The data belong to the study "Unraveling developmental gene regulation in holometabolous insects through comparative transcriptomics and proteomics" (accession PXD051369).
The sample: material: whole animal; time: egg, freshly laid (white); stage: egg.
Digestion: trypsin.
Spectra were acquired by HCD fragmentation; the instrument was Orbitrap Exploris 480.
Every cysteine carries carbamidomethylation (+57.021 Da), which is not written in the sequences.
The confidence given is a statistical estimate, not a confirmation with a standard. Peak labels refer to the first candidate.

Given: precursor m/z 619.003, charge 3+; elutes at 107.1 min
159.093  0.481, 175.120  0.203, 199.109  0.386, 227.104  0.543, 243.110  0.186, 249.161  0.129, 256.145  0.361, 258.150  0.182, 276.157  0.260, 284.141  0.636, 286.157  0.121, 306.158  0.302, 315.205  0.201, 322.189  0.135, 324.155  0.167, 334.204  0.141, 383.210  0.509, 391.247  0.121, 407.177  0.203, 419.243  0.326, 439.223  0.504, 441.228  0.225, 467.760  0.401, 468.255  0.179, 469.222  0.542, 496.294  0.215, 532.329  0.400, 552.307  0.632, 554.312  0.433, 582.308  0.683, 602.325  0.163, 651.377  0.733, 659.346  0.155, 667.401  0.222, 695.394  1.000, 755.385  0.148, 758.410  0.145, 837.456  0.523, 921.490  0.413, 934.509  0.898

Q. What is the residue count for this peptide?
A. 15 residues in total.

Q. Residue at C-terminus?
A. Lysine, K.

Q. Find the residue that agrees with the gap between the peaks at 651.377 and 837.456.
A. Between the peaks lies a gap of 186.079, matching tryptophan (W), for which the residue mass is 186.079.

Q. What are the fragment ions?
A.
695.394	b6
934.509	y7
651.377	y5
582.308	b5
284.141	int. PW
552.307	y4
227.104	int. PE
469.222	b4
837.456	y6
383.210	int. PWV
439.223	y3
159.093	imm W
554.312	a5
921.490	b8
467.760	y7++
532.329	int. PAHIL
199.109	int. PE-CO
256.145	int. PW-CO
419.243	int. PAHI
306.158	int. PAH
276.157	y2
441.228	a4
667.401	a6
496.294	int. PWVL
258.150	y2-H2O
324.155	int. PEP
322.189	int. AHI
286.157	int. WV

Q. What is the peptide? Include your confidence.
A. {"YPAHILPEPWVLYEK": "almost certain, 99%"}

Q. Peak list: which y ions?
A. y2, y3, y4, y5, y6 and y7.

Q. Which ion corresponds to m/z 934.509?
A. The peak at m/z 934.509 comes from y7, that is, the last 7 residues (PWVLYEK), charge 1+.

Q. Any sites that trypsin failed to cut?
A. None present.

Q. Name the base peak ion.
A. Ion: b6. m/z: 695.394. Corresponds to the first 6 residues (YPAHIL), charge 1+.